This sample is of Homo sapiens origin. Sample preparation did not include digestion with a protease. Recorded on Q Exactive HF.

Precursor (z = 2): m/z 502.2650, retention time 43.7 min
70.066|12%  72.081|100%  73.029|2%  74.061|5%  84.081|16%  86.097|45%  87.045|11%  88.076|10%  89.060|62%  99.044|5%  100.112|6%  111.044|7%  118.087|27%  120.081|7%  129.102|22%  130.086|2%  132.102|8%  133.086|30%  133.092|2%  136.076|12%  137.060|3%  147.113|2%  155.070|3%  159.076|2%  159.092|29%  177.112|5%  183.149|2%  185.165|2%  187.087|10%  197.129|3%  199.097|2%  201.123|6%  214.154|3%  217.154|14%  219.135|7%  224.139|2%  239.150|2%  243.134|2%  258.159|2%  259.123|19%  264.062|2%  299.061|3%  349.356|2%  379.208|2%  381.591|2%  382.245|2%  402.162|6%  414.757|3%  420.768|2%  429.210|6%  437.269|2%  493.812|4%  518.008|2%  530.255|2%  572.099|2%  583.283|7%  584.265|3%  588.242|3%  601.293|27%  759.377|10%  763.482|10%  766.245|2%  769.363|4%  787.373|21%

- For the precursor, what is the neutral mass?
  It is 1002.515 Da, since (m/z − 1.00728) × 2 gives that value.

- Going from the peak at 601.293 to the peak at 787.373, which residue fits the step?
  Gap 186.080: tryptophan (W), residue mass 186.079.

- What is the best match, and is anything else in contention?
  KANDTAWVV, very strong

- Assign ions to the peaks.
  72.081 imm. V, 74.061 imm. T, 84.081 imm. K-NH3, 118.087 y1, 159.092 imm. W, 217.154 y2, 402.162 internal ANDT, 429.210 b4, 530.255 b5, 583.283 b6-H2O, 584.265 b6-NH3, 601.293 b6, 759.377 a7, 769.363 b7-H2O, 787.373 b7

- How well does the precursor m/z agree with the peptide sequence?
  The calculated m/z is 502.2640, so the error is +2.0 ppm.